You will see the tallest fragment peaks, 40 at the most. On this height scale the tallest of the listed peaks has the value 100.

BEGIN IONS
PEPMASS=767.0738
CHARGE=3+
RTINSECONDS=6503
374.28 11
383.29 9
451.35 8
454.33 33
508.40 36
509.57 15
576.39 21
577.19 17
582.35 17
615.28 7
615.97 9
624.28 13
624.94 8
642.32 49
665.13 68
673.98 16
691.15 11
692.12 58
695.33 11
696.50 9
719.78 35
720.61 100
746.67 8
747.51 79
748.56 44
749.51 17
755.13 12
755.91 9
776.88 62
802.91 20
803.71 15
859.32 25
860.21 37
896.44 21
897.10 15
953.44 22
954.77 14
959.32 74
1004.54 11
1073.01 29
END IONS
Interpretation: [TMTpro]-ELETLQQTVEELQAQVH (strong, 90%)
Modified residues: a TMTpro tag on the N-terminus | Monoisotopic mass: 2298.2028 Da | Precursor mass error: -1.4 ppm | Matched intensity: 30% | Protein match: GRIP1-associated protein 1 (GRIPAP1, Q4V328) | Protein positions: 500-516 | Observed mass: 2298.200 Da
Ions assigned:
383.29: y3
454.33: y4
582.35: y5
615.28: b8-H2O²⁺
624.28: b8²⁺
665.13: b9-H2O²⁺
673.98: b9²⁺
695.33: y6
802.91: b11²⁺
953.44: y8
959.32: b14²⁺
1073.01: b16²⁺

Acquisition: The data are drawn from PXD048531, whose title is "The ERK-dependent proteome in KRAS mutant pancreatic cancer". The sample was obtained from Homo sapiens. Urea lysis, reduction/alkylation, LysC/trypsin digestion, TMTpro 16-plex labelling, high-pH RP fractionation (24 proteome fractions; Fe-NTA then TiO2 phosphoenrichment), nanoLC C18 120 min on Orbitrap Fusion Lumos, SPS-MS3 for proteome, HCD MS2 for phosphoproteome. Sample conditions: material: cultured cells; health: pancreatic ductal adenocarcinoma (KRAS mutant); extract: total peptides (global proteome); multiplexed conditions: SCH772984 1 uM vs vehicle (DMSO), 1 h and 24 h; fraction: 15. Proteins were digested with trypsin. Peptides were fragmented with CID and the spectra were recorded on Orbitrap Fusion Lumos. Fragments were measured at unit resolution, so match them within 0.5 m/z.